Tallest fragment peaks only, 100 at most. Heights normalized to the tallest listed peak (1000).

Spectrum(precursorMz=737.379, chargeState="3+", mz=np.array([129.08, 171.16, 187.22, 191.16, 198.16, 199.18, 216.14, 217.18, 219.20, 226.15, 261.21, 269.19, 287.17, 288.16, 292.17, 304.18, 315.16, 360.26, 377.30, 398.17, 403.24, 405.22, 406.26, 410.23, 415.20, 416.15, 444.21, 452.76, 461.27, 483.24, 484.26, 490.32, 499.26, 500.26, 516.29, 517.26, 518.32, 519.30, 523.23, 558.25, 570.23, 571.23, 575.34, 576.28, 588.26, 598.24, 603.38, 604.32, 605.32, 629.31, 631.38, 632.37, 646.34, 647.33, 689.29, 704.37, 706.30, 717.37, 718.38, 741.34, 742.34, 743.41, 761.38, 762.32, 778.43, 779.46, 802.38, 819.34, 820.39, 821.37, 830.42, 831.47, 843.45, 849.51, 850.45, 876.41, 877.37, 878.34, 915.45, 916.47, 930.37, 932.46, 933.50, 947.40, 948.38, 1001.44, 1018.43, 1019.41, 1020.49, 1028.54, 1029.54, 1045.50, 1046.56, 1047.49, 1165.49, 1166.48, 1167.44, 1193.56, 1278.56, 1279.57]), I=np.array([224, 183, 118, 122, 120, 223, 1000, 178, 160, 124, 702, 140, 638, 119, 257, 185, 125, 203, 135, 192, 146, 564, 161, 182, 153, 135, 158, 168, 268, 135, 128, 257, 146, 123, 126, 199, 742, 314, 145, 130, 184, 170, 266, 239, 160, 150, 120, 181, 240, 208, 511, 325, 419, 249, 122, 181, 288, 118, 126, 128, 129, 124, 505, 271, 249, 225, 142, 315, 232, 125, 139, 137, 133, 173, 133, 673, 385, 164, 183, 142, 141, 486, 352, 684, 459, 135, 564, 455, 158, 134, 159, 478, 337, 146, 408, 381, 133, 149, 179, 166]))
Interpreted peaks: {"216.14": "b2", "261.21": "y2", "947.40": "y9", "876.41": "y8", "287.17": "b3", "1018.43": "y10", "761.38": "y7", "932.46": "b9", "1045.50": "b10", "948.38": "y9 isotope", "1019.41": "y10 isotope", "646.34": "y6", "1165.49": "y11", "877.37": "y8 isotope", "933.50": "b9 isotope", "1046.56": "b10 isotope", "819.34": "b8", "706.30": "b7", "762.32": "y7 isotope", "461.27": "y4", "575.34": "y5", "129.08": "y1-H2O", "629.31": "y6-NH3", "360.26": "y3", "398.17": "b4-NH3", "915.45": "b9-NH3", "410.23": "b8(2+)", "1278.56": "y12", "1279.57": "y12 isotope", "444.21": "y4-NH3", "415.20": "b4", "523.23": "b10(2+)", "802.38": "b8-NH3", "930.37": "y9-NH3", "1001.44": "y10-NH3", "558.25": "y5-NH3", "689.29": "b7-NH3"}
Peptide call: TNAQPGHLLLFAADDANTVNK
Assignment confidence: almost certain, 99%
Molecular formula: C96H152N28O32 | Matched intensity: 51% | Protein match: Aspartate--tRNA(Asp/Asn) ligase (aspS, Q112K0) | Organism: Trichodesmium erythraeum | Precursor neutral mass: 2209.115 Da

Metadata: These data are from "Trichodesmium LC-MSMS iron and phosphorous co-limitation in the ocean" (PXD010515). Organism of origin: Trichodesmium erythraeum IMS101. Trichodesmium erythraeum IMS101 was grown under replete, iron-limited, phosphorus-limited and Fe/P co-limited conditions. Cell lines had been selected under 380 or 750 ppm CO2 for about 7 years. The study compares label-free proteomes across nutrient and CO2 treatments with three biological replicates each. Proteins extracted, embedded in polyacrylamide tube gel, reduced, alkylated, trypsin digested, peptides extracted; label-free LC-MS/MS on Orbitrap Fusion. Recorded for this sample: strain: IMS101. The digest was prepared with trypsin. Spectrometer: Orbitrap Fusion. MS2 resolution: low (0.5 m/z tolerance).